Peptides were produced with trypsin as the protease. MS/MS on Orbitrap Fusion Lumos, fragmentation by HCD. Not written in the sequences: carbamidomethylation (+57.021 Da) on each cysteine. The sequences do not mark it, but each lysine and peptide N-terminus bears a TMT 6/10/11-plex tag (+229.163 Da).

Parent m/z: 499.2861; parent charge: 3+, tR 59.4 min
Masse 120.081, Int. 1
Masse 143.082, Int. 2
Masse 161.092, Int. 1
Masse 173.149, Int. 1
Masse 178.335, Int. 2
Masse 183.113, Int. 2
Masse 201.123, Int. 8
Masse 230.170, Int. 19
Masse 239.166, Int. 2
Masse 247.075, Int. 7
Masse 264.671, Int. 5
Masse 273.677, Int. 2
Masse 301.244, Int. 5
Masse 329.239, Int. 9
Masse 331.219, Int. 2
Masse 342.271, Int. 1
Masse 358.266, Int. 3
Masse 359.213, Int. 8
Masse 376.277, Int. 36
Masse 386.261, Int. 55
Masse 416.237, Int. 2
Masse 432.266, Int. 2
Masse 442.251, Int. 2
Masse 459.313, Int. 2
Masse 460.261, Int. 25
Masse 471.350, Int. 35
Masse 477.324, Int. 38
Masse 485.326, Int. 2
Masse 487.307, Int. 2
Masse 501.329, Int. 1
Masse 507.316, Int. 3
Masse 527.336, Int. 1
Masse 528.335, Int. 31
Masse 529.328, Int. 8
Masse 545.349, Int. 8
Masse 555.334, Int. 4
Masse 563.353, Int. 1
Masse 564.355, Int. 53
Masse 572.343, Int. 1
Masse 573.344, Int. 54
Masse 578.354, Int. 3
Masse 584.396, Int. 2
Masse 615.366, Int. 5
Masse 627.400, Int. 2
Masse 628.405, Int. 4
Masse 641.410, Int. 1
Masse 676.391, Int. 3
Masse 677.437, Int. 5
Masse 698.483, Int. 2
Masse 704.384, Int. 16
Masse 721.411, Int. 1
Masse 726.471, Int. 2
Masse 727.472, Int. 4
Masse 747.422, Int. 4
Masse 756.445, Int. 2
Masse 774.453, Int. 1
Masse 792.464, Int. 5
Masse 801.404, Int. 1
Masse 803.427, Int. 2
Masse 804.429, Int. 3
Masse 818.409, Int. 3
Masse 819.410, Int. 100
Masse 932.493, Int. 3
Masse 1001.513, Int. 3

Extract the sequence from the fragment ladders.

Precursor m/z 499.2861, charge 3+, neutral mass 1494.836 Da.

Starting from water plus a proton (19.018), the y series reads from the C-terminus:
y1 376.277: +357.259 = K(+229.16)
y2 477.324: +101.047 = T
y3 564.355: +87.031 = S
y4 677.437: +113.082 = L/I
y5 792.464: +115.027 = D
Gap from the last y ion to MH+: 703.38 = a gap that this step does not resolve

The b series is read from the N-terminus and starts from a proton (1.007):
b1 359.213: +358.206 = E with the terminal +229.16
b2 460.261: +101.048 = T
b3 573.344: +113.083 = L/I
b4 704.384: +131.040 = M
b5 819.410: +115.026 = D
b6 932.493: +113.083 = L/I
Step from the last b ion to MH+ less water: 545.34 = a gap that this step does not resolve

The matching sequence is ETLMDLSTK, which has a calculated mass of 1494.837 Da. Caveat: nothing in these steps tells L from I.

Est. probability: 99%
Fragment assignments: 183.11 is internal-LS-H2O, 201.12 is internal-LS, 230.17 is cleaved tag, 239.17 is y(2)++, 247.08 is internal-MD, 273.68 is y(3)-H2O++, 331.22 is a(1), 358.27 is y(1)-H2O, 359.21 is b(1), 376.28 is y(1), 432.27 is a(2), 442.25 is b(2)-H2O, 459.31 is y(2)-H2O, 460.26 is b(2), 477.32 is y(2), 545.35 is a(3), 555.33 is b(3)-H2O, 564.36 is y(3), 573.34 is b(3), 676.39 is a(4), 677.44 is y(4), 704.38 is b(4), 774.45 is y(5)-H2O, 792.46 is y(5), 801.40 is b(5)-H2O, 819.41 is b(5), 932.49 is b(6), 1001.51 is b(7)-H2O